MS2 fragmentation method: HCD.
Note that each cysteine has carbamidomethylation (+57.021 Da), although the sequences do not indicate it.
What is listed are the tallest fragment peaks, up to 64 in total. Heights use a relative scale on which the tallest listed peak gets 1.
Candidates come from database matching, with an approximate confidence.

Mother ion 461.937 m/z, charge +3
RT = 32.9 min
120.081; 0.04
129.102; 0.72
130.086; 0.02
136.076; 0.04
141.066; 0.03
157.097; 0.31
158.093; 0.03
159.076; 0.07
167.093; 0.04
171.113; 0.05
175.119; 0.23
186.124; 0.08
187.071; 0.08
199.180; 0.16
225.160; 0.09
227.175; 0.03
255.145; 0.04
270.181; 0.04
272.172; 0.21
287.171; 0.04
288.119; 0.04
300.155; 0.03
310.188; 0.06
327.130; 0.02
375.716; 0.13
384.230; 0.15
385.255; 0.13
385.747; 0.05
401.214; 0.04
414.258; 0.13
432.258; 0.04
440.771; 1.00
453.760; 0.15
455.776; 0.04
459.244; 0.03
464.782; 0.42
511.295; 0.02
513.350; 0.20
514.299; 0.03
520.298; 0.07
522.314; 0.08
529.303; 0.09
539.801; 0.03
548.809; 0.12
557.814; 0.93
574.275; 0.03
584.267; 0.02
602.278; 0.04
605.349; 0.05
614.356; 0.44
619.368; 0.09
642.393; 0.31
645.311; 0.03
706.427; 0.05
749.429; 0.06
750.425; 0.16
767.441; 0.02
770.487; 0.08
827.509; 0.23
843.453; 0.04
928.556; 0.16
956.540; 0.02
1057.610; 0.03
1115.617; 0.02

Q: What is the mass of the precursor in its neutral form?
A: Mass (neutral) 1382.789 Da, computed as (m/z − 1.00728) × 3.

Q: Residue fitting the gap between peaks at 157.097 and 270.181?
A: Between the peaks lies a gap of 113.084, matching leucine or isoleucine (L/I), for which the residue mass is 113.084.

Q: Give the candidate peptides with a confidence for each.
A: [Carbamyl]-LLGETGKEKLPR
Probability: 99%

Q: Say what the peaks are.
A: 129.10 (a1); 141.07 (int TG-H2O); 157.10 (b1); 158.09 (y1-NH3); 159.08 (int TG); 171.11 (int LG); 175.12 (y1); 186.12 (int GK); 187.07 (int GE); 255.15 (y2-NH3); 270.18 (b2); 272.17 (y2); 287.17 (int TGK); 288.12 (int GET); 300.16 (int LGE); 385.26 (y3); 385.75 (y6++); 414.26 (y7++); 455.78 (y8-H2O++); 464.78 (y8++); 513.35 (y4); 520.30 (y9-H2O++); 529.30 (y9++); 548.81 (y10-H2O++); 557.81 (y10++); 605.35 (b11++); 614.36 (y11++); 642.39 (y5); 770.49 (y6); 827.51 (y7); 928.56 (y8)

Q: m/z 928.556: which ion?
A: The ion y8 gives the peak at m/z 928.556; it corresponds to the last 8 residues (TGKEKLPR), charge 1+.

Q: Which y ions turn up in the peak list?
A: y1, y2, y3, y4, y5, y6, y7, y8, y9, y10 and y11.

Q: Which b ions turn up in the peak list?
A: b1, b2 and b11.

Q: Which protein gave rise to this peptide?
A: Small ribosomal subunit protein uS17 (RPS11, P62280), residues 24 to 35.